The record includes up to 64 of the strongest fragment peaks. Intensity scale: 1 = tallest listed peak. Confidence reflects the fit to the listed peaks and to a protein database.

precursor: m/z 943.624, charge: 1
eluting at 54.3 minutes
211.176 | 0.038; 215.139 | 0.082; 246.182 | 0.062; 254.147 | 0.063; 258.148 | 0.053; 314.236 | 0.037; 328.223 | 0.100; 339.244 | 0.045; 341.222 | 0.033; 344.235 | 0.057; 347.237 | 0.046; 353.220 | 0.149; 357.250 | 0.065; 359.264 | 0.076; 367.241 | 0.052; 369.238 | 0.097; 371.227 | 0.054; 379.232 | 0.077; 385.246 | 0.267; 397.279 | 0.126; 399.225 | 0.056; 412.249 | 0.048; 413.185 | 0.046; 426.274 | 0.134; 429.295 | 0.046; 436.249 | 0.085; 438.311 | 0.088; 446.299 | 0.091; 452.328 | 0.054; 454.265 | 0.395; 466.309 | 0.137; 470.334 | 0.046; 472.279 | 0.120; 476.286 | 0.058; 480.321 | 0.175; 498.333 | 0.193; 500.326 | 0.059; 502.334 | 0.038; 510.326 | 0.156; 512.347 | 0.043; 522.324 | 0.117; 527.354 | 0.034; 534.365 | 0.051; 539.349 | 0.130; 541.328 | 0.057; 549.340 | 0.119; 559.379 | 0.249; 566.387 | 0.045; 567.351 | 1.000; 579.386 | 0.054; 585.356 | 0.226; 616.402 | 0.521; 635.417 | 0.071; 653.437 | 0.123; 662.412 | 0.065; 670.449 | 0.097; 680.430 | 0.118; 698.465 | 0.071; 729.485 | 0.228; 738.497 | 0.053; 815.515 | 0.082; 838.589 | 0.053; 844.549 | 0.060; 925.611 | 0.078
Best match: TLIGLSIKV - confident
PTMs: none
Formula: C44H82N10O12
Matched intensity: 53%
Protein match: Cytosolic iron-sulfur assembly component 2B (CIAO2B, Q9Y3D0)
Protein positions: 97-105
Measured neutral mass: 942.617 Da
Assignments:
m/z 567.35: b6-H2O+
m/z 616.40: y6+
m/z 385.25: b4+
m/z 559.38: y5+
m/z 729.49: y7+
m/z 585.36: b6+
m/z 498.33: b5+
m/z 480.32: b5-H2O+
m/z 397.28: internal LIGL
m/z 680.43: b7-H2O+
m/z 328.22: b3+
m/z 446.30: y4+
m/z 215.14: b2+
m/z 925.61: prec-H2O+
m/z 359.26: y3+
m/z 357.25: a4+
m/z 246.18: y2+
m/z 371.23: internal IGLS
m/z 258.15: internal GLS
m/z 367.24: b4-H2O+
m/z 470.33: a5+

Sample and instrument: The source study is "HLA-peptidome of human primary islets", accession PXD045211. The analysed material came from Homo sapiens. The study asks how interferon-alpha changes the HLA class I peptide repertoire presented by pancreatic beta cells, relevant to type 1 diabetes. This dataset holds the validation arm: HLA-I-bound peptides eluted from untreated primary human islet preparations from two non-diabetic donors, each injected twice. Sample details: material: pancreatic islets; clinical group: non-diabetic donor; treatment: none (untreated); extract: HLA class I-bound peptides (W6/32 immunoprecipitation). Prep note: protease digestion skipped. MS instrument: timsTOF SCP.